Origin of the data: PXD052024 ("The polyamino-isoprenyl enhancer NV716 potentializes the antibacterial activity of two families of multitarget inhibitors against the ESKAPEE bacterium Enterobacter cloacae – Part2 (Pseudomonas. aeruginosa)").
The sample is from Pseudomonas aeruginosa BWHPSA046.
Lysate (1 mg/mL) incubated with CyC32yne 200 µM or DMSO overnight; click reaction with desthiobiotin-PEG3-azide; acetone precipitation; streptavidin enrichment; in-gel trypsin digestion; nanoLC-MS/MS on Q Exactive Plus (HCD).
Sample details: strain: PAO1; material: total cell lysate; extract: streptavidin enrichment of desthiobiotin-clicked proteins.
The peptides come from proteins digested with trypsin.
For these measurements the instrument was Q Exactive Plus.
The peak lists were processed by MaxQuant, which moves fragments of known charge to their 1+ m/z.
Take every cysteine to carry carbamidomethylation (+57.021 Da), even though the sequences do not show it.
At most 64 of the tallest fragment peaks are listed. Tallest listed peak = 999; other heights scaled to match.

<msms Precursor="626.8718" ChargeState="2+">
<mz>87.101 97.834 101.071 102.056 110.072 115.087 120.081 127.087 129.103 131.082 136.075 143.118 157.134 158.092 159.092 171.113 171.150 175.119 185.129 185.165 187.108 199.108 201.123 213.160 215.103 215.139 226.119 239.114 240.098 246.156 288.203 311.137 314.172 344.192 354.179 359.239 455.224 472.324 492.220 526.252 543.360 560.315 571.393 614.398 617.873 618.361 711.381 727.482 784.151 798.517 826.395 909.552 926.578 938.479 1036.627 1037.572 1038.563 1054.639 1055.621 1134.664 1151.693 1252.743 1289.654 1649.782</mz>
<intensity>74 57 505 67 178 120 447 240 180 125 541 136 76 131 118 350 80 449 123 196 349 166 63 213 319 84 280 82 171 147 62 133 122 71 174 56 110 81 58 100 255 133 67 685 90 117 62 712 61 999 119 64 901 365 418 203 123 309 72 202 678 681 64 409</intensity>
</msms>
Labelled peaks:
m/z 175.119: y1
m/z 246.156: y2
m/z 359.239: y3
m/z 472.324: y4
m/z 543.360: y5
m/z 614.398: y6
m/z 727.482: y7
m/z 798.517: y8
m/z 926.578: y9
m/z 1054.639: y10
m/z 1151.693: y11
m/z 199.108: b2
m/z 455.224: b4
m/z 158.092: y1-17
m/z 909.552: y9-17
m/z 1134.664: y11-17
m/z 171.113: a2
m/z 617.873: precursor-18^2
m/z 618.361: precursor-17^2
m/z 1252.743: precursor
m/z 157.134: internal-AL-28
m/z 185.129: internal-AL
m/z 226.119: internal-PQ
m/z 354.179: internal-PQQ
m/z 101.071: immonium Q
Sequence: TPQQALAALLAR - almost certain
Modified residues: none
Formula: C55H97N17O16
Precursor error: -0.7 ppm
Matched intensity: 56%
Backbone bonds with an ion: 11 of 11
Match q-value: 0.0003
Residues whose order the peaks leave open: none